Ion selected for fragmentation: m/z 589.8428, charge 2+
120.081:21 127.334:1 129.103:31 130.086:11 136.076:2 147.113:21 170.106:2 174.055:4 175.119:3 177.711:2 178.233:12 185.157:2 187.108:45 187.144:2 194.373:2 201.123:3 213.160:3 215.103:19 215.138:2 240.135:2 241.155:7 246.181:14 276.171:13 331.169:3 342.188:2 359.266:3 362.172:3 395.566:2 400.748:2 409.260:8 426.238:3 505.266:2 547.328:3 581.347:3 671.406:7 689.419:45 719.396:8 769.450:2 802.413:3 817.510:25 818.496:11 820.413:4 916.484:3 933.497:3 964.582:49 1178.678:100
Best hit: DVFKTQTLVK (confidence 0.99)
Formula: C54H91N13O16 | Calculated mass: 1177.6707 Da | Mass error: +0.3 ppm | Cleavages seen: 6 of 9 | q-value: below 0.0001 | Neutral mass: 1177.671 Da | Order not fixed by the main ion series: D1-V2, T5-T7
Fragment ions: 120.081 [imm. F]; 129.103 [y1-H2O]; 130.086 [y1-NH3]; 147.113 [y1]; 187.108 [a2]; 187.144 [internal-TL-CO]; 213.160 [internal-LV]; 215.103 [b2]; 215.138 [internal-TL]; 246.181 [y2]; 276.171 [internal-FK]; 359.266 [y3]; 362.172 [b3]; 400.748 [y7-NH3++]; 409.260 [y7++]; 671.406 [y6-H2O]; 689.419 [y6]; 802.413 [b7-H2O]; 817.510 [y7]; 820.413 [b7]; 916.484 [b8-NH3]; 933.497 [b8]; 964.582 [y8]; 1178.678 [precursor]

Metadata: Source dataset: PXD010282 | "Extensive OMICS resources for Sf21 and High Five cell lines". Species listed for the study: Spodoptera frugiperda and Trichoplusia ni. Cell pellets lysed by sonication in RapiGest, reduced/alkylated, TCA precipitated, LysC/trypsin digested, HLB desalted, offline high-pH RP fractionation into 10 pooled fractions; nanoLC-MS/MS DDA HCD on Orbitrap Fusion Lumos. Proteins were proteolysed with trypsin. Multiply charged fragments may be listed at their singly charged m/z, since the data were charge-deconvoluted.